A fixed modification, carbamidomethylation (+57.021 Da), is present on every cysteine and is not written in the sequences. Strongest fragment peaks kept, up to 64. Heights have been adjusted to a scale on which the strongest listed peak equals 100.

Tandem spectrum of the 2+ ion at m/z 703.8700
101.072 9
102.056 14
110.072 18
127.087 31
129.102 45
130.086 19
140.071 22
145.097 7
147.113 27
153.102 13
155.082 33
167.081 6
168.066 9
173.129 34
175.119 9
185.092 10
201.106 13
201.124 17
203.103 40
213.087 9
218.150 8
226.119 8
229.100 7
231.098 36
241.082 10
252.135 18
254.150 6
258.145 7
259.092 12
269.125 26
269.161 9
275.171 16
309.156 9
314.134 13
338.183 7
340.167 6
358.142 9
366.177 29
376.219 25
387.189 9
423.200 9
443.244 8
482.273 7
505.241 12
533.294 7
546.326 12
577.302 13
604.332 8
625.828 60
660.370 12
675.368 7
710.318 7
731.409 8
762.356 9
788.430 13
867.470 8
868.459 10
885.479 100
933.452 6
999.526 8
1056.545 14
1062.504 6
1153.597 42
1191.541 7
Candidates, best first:
#1 VGPPGNPGANGLTGAK - very strong
PTMs: none; Chemical formula: C60H99N19O20; Backbone bonds with an ion: 13 of 15; Taxon: Homo sapiens; Neutral mass: 1405.725 Da
Fragment ions:
ion	m/z
internal GP-CO	127.087
a2	129.102
y1-NH3	130.086
y1	147.113
internal GP	155.082
y2-NH3	201.124
y2	218.150
internal PGA	226.119
internal GPP	252.135
b3	254.150
y3-NH3	258.145
internal PGN	269.125
y3	275.171
internal GPPG	309.156
internal PPGN	366.177
y4	376.219
internal PGNPG	423.200
y10^2	443.244
b6-NH3	505.241
y6	546.326
y13^2	577.302
y14^2	625.828
y7	660.370
y8	731.409
y9	788.430
y10-H2O	867.470
y10-NH3	868.459
y10	885.479
y11	999.526
y12	1056.545
y13	1153.597

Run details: The sample under study is from Homo sapiens. Sample details: material: cell culture supernatant; extract: secreted protein fraction; treatment: interleukin 1-beta; method: data-dependent LC-MS/MS, Q Exactive, label-free. These are HCD spectra.